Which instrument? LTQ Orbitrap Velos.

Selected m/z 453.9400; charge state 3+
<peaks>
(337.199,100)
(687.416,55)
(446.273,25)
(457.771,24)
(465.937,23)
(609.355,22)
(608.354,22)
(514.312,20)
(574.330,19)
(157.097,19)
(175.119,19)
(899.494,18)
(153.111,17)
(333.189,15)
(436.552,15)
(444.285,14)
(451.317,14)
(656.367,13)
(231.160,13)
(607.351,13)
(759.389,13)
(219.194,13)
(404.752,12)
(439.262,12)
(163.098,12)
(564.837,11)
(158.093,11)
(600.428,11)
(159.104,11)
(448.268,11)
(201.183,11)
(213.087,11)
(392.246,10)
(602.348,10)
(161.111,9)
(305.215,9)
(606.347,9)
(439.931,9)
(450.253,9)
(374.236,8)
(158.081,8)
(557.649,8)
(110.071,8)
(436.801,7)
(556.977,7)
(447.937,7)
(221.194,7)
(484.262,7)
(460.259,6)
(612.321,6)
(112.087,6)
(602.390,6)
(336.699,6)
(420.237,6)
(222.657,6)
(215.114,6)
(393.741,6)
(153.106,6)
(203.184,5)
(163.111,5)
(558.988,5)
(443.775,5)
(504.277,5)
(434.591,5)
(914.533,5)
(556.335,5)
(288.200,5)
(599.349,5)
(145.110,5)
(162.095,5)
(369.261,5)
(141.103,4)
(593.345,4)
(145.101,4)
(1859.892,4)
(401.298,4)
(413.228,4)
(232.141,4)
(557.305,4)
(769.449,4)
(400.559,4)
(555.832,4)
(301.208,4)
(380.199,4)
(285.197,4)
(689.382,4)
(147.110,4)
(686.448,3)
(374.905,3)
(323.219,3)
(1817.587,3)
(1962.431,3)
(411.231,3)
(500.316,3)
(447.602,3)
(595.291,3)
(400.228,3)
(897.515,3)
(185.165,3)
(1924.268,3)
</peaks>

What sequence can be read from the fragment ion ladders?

In neutral form, the 3+ precursor at m/z 453.9400 has a mass of 1358.798 Da.

Series: y; read from: C-terminus; start: water plus a proton (19.018):
y1 175.119: +156.101 = R
y2 232.141: +57.022 = G
y3 333.189: +101.048 = T
y4 446.273: +113.084 = L/I
y5 574.330: +128.057 = Q
y6 687.416: +113.086 = L/I
y8 899.494: +212.078 = a gap (could be D + P, in either order)
Remaining mass between the last y ion and MH+: 460.31 = R with the terminal +304.21

From these steps alone: [iTRAQ8plex]-R[gap 212.078]LQLTGR. I and L are not distinguished.

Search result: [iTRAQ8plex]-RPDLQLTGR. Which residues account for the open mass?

The gap of 212.078 is PD, calculated 212.080.
Peptide mass: 1358.794 Da (calculated).

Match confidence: 0.99
Assigned peaks: y(1) = 175.119; y(2) = 232.141; y(3) = 333.189; y(4) = 446.273; y(5) = 574.330; y(6) = 687.416; y(8) = 899.494; y(8)(2+) = 450.253; b(1)(2+) = 231.160; b(3)(2+) = 337.199; b(4)(2+) = 393.741; b(5) = 914.533; b(5)(2+) = 457.771; b(6)(2+) = 514.312; b(7)(2+) = 564.837; b(8)(2+) = 593.345; y(1)-NH3 = 158.093; y(2)-NH3 = 215.114; y(5)-NH3 = 557.305; b(3)-NH3 = 656.367; b(4)-NH3 = 769.449; b(5)-NH3 = 897.515; b(7)-H2O(2+) = 555.832; p-H2O(3+) = 447.937; p-NH3(3+) = 448.268; internal PD = 213.087; immonium R-NH3 = 112.087; intact tag = 305.215; b(7)-H2O(2+) iso1 = 556.335